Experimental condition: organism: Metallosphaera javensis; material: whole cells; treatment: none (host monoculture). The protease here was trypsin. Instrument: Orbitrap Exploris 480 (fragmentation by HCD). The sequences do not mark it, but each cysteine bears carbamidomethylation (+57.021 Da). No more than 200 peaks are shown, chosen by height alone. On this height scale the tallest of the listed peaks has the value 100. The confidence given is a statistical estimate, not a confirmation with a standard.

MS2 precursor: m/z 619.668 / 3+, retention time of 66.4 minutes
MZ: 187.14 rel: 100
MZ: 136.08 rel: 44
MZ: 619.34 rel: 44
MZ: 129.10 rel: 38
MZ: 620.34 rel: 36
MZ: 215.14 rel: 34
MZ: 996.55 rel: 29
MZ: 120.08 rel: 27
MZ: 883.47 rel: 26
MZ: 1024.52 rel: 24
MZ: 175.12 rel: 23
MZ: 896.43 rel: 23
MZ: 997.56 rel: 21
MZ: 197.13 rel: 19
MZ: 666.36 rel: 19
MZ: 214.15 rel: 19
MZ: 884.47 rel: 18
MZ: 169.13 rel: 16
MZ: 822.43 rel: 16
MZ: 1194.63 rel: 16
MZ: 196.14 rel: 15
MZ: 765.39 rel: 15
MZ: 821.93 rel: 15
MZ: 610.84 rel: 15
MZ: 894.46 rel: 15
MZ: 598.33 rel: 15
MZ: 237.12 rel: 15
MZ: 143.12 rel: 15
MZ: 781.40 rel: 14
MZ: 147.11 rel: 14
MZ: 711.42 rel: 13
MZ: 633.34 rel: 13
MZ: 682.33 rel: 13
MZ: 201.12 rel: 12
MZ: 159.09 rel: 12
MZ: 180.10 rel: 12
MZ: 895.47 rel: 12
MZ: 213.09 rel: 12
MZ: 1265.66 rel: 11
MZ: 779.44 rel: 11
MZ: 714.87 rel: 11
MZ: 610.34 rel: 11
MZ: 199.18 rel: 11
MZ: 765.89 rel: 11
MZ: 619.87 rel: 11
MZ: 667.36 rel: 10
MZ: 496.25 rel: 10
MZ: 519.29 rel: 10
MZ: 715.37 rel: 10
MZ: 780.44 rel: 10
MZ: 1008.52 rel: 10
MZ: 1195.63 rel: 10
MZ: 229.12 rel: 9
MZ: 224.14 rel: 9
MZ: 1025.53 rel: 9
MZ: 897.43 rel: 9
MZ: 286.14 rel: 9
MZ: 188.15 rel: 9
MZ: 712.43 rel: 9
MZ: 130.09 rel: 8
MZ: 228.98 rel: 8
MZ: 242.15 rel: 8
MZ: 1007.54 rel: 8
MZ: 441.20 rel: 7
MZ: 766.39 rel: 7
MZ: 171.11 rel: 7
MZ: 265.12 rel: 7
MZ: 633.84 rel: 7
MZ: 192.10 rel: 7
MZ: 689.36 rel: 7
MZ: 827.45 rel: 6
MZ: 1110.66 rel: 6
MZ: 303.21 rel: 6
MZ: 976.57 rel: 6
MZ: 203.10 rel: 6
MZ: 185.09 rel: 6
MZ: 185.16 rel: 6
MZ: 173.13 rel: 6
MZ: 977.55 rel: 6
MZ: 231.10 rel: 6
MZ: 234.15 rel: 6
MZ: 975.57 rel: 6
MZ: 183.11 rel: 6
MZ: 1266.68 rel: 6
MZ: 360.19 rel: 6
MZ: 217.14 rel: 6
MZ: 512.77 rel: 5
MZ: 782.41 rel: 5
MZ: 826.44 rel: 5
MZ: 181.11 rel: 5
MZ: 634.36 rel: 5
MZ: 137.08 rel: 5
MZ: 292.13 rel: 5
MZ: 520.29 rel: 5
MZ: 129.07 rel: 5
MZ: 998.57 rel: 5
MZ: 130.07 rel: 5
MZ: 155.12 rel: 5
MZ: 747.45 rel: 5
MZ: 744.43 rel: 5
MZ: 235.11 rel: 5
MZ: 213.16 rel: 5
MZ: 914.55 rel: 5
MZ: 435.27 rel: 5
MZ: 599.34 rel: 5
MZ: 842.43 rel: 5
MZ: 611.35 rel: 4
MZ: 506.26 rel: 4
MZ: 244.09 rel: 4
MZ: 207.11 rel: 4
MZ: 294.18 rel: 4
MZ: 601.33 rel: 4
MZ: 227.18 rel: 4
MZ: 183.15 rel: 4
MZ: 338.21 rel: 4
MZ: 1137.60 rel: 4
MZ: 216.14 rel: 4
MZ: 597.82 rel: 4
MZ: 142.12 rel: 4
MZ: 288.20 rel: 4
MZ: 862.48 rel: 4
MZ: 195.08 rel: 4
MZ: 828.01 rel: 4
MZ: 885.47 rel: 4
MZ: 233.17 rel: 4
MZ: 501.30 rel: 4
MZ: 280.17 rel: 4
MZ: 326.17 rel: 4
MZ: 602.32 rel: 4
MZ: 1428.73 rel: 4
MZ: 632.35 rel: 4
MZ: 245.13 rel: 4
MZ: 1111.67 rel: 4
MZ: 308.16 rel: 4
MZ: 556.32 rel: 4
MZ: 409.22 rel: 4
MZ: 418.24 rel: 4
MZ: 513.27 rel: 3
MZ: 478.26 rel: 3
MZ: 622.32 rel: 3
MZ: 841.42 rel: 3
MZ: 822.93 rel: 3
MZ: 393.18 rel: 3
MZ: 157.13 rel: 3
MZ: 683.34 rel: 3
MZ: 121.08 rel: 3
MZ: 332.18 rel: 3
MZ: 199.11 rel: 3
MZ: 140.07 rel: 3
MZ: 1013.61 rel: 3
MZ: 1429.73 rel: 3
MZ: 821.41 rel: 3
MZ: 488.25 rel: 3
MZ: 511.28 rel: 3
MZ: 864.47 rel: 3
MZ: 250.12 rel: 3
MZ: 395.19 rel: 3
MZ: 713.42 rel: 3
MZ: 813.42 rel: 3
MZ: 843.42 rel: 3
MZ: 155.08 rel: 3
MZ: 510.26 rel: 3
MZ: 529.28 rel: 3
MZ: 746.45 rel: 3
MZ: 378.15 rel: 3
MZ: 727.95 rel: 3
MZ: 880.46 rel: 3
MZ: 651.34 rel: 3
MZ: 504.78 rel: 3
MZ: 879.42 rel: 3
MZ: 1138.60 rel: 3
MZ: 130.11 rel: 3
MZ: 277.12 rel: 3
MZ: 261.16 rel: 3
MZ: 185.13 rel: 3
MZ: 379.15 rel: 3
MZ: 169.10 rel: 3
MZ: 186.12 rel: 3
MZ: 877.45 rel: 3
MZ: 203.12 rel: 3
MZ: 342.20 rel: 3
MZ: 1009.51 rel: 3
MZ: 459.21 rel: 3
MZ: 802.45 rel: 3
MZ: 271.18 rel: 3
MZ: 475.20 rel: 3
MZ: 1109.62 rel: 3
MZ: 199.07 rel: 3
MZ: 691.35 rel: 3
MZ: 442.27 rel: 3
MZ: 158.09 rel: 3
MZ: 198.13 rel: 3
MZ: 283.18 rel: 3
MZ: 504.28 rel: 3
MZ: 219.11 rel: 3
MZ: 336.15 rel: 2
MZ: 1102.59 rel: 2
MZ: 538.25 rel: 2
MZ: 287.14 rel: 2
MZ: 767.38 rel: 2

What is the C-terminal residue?
Arginine (R)

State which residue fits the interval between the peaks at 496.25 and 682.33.
A gap of 186.08 fits tryptophan (W), residue mass 186.08.

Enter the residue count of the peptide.
16 residues long.

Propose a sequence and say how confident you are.
* TLLTYAGIKDVWSFSR	0.99

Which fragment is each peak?
imm F 120.08 | imm F isotope 121.08 | imm Y 136.08 | imm Y isotope 137.08 | y1-17 158.09 | imm W 159.09 | y1 175.12 | a2 187.14 | a2 isotope 188.15 | b2-18 197.13 | b2-18 isotope 198.13 | b2 215.14 | b2 isotope 216.14 | internal AGI 242.15 | internal YAG 292.13 | internal TYA 336.15 | internal TYAG 393.18 | y3 409.22 | y4 496.25 | y8^2 512.77 | y8^2 isotope 513.27 | y10^2 597.82 | y11^2 633.34 | y11^2 isotope 633.84 | y5 682.33 | y5 isotope 683.34 | y12^2 714.87 | y12^2 isotope 715.37 | y13^2 765.39 | y13^2 isotope 765.89 | y13^2 2nd isotope 766.39 | y6 781.40 | y6 isotope 782.41 | y14-17^2 813.42 | y14^2 821.93 | y14^2 isotope 822.43 | y14^2 2nd isotope 822.93 | y7 896.43 | y7 isotope 897.43 | y8 1024.52 | y8 isotope 1025.53 | y9 1137.60 | y9 isotope 1138.60 | y10 1194.63 | y10 isotope 1195.63 | y11 1265.66 | y12 1428.73